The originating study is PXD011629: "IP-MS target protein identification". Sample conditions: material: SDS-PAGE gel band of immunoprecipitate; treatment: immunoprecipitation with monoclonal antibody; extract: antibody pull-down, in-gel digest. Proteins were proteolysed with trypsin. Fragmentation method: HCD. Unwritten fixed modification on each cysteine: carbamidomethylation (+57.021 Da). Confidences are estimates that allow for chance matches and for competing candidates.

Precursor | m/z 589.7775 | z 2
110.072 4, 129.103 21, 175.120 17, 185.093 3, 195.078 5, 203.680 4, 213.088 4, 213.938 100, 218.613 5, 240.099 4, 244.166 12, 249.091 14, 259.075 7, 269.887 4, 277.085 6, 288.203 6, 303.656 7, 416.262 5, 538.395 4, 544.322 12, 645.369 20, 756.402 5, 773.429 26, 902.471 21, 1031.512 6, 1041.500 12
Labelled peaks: y1 at 175.120 | b2-CH4SO at 213.088 | a2 at 249.091 | b2-H2O at 259.075 | b2 at 277.085 | y2 at 288.203 | y6-NH3 at 756.402 | y6 at 773.429 | y7 at 902.471 | y8 at 1031.512
Rank 1: M[Oxidation]EEEAERLR
Confidence: 99%
Alternatives: none
PTMs: oxidation on M1; Cleavages seen: 5 of 8; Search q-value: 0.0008; Protein's organism: Danio rerio; Observed mass: 1177.540 Da; Stretches of unproven order: E4-R7